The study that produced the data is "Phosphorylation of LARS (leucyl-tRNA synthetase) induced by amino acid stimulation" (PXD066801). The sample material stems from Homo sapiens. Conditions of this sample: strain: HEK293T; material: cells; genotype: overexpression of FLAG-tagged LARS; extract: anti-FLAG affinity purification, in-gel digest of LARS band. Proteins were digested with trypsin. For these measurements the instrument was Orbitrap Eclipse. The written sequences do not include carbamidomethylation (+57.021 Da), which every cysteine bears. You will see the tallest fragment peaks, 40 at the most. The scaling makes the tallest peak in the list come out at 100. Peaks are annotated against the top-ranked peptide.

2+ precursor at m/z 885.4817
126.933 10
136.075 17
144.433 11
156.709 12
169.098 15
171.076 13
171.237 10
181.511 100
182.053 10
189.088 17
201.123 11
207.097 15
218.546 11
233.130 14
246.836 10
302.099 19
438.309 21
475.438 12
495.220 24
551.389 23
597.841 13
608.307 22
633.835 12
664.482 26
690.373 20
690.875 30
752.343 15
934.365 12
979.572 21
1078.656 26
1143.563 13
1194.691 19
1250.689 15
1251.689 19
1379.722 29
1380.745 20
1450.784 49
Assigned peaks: [(207.097, "y2"), (438.309, "b4"), (551.389, "b5"), (664.482, "b6"), (979.572, "b9"), (1078.656, "b10"), (1250.689, "b12"), (1379.722, "b13"), (690.373, "b13 2+"), (1450.784, "b14"), (189.088, "y2-H2O"), (302.099, "DGE internal"), (690.875, "b13 2+ M+1"), (1251.689, "b12 M+1")]
Peptide candidates:
* KPLVIIAEDVDGEALST: very strong
Molecular formula: C78H132N18O28; Matched intensity: 45%; Taxon: Homo sapiens; Observed mass: 1768.949 Da; Cleavage: one end was not made by the enzyme; Order not shown by the fragments: K1-V4, A7-D9, D11-G12, S16-T17